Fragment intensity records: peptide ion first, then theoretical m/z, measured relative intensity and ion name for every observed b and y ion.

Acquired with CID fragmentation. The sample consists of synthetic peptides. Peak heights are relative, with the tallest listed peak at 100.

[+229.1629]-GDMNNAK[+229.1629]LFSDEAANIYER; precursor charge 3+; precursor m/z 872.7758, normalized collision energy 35
* 287.192:3% b1+
* 304.162:3% y2+
* 402.219:36% b2+
* 467.225:9% y3+
* 533.259:6% b3+
* 580.309:6% y4+
* 595.324:85% b7++
* 647.302:10% b4+
* 651.866:36% b8++
* 694.352:9% y5+
* 725.400:60% b9++
* 761.345:18% b5+
* 765.389:13% y6+
* 768.916:13% b10++
* 826.429:100% b11++
* 832.382:15% b6+
* 836.426:36% y7+
* 890.951:55% b12++
* 892.973:18% y13++
* 926.469:30% b13++
* 928.491:19% y14++
* 961.988:33% b14++
* 965.469:93% y8+
* 985.513:10% y15++
* 1019.009:93% b15++
* 1042.534:12% y16++
* 1075.551:39% b16++
* 1080.496:16% y9+
* 1108.054:73% y17++
* 1157.083:13% b17++
* 1165.568:7% y18++
* 1167.528:36% y10+
* 1189.640:3% b7+
* 1221.604:70% b18++
* 1302.724:1% b8+
* 1314.596:28% y11+
* 1427.680:16% y12+

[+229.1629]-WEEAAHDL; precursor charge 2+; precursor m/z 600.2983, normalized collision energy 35
* 384.188:9% y3+
* 455.225:3% y4+
* 477.238:21% b6++
* 526.262:5% y5+
* 534.751:100% b7++
* 545.292:3% b2+
* 655.305:1% y6+
* 674.335:8% b3+
* 745.372:11% b4+
* 816.409:46% b5+
* 953.468:2% b6+

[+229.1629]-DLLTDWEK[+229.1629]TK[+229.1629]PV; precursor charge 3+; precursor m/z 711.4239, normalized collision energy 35
* 345.197:6% b1+
* 458.281:5% b2+
* 515.855:15% y5++
* 571.365:8% b3+
* 572.397:10% y3+
* 580.376:4% y6++
* 672.413:13% b4+
* 673.445:100% y4+
* 730.414:7% b8++
* 780.937:3% b9++
* 781.453:7% y9++
* 787.440:44% b5+
* 837.995:5% y10++
* 894.537:9% y11++
* 959.566:2% b10++
* 973.519:2% b6+
* 1102.562:4% b7+

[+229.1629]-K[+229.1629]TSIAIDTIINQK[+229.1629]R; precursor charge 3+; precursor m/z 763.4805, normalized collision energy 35
* 330.721:9% y3++
* 344.742:9% b2++
* 387.743:9% y4++
* 444.285:17% y5++
* 444.800:6% b4++
* 480.318:26% b5++
* 500.827:6% y6++
* 532.377:6% y2+
* 536.860:9% b6++
* 551.351:100% y7++
* 587.428:17% b1+
* 594.374:43% b7++
* 608.864:11% y8++
* 644.897:37% b8++
* 660.435:17% y3+
* 665.406:6% y9++
* 688.476:74% b2+
* 700.925:11% y10++
* 701.440:26% b9++
* 774.478:6% y4+
* 775.508:6% b3+
* 815.003:9% b11++
* 851.507:17% y13++
* 879.032:3% b12++
* 887.562:23% y5+
* 888.592:11% b4+
* 959.629:6% b5+
* 1000.646:6% y6+
* 1057.661:31% b13++
* 1072.713:6% b6+
* 1101.694:11% y7+
* 1187.740:40% b7+
* 1216.721:6% y8+
* 1401.872:3% b9+

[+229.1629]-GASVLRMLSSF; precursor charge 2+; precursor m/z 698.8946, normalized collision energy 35
* 253.118:13% y2+
* 287.192:10% b1+
* 358.229:13% b2+
* 407.261:35% b6++
* 427.234:6% y7++
* 445.261:19% b3+
* 453.234:10% y4+
* 472.781:23% b7++
* 529.323:23% b8++
* 544.329:61% b4+
* 555.802:6% y10++
* 572.839:45% b9++
* 584.275:10% y5+
* 616.355:100% b10++
* 657.413:42% b5+
* 740.376:13% y6+
* 813.514:6% b6+
* 853.460:16% y7+
* 952.528:10% y8+
* 1039.560:26% y9+
* 1057.639:6% b8+
* 1110.598:13% y10+
* 1144.671:3% b9+

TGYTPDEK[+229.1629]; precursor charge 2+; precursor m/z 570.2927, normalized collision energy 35
* 322.140:8% b3+
* 359.203:15% y4++
* 376.276:7% y1+
* 409.727:16% y5++
* 423.187:36% b4+
* 491.258:6% y6++
* 505.318:6% y2+
* 520.240:2% b5+
* 620.345:3% y3+
* 635.267:2% b6+
* 717.398:100% y4+
* 764.310:3% b7+
* 818.446:13% y5+

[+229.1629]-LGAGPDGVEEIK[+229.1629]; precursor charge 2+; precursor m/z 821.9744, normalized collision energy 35
* 343.254:13% b1+
* 376.276:24% y1+
* 400.276:9% b2+
* 471.313:15% b3+
* 489.360:16% y2+
* 528.334:9% b4+
* 586.822:3% y9++
* 618.402:16% y3+
* 625.387:2% b5+
* 650.851:1% y11++
* 740.414:97% b6+
* 747.445:12% y4+
* 797.435:5% b7+
* 846.513:4% y5+
* 896.504:6% b8+
* 903.535:100% y6+
* 1018.562:2% y7+
* 1025.547:12% b9+
* 1115.615:13% y8+
* 1154.589:20% b10+
* 1172.636:21% y9+
* 1243.673:6% y10+
* 1267.673:14% b11+
* 1300.695:21% y11+

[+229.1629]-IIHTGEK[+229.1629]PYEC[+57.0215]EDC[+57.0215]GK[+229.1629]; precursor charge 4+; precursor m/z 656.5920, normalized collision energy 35
* 297.168:11% y3++
* 343.254:3% b1+
* 347.726:4% b4++
* 354.681:4% y4++
* 376.276:10% y1+
* 413.260:9% b7+++
* 433.297:55% y2+
* 440.758:8% b6++
* 445.611:2% b8+++
* 456.338:9% b2+
* 499.218:5% y6++
* 499.966:9% b9+++
* 542.980:25% b10+++
* 581.953:2% y10+++
* 593.397:53% b3+
* 596.324:12% b11+++
* 619.387:68% b7++
* 624.967:4% y11+++
* 639.338:51% b12+++
* 643.974:2% y12+++
* 645.271:4% y8++
* 667.913:1% b8++
* 677.657:100% y13+++
* 694.445:28% b4+
* 708.355:32% y4+
* 723.343:2% y14+++
* 731.024:59% b14+++
* 749.445:14% b9++
* 813.966:25% b10++
* 837.397:9% y5+
* 872.426:8% y10++
* 880.509:3% b6+
* 893.982:7% b11++
* 936.947:3% y11++
* 958.503:20% b12++
* 965.458:11% y12++
* 997.428:8% y6+
* 1015.982:24% y13++
* 1126.471:2% y7+
* 1386.587:3% y9+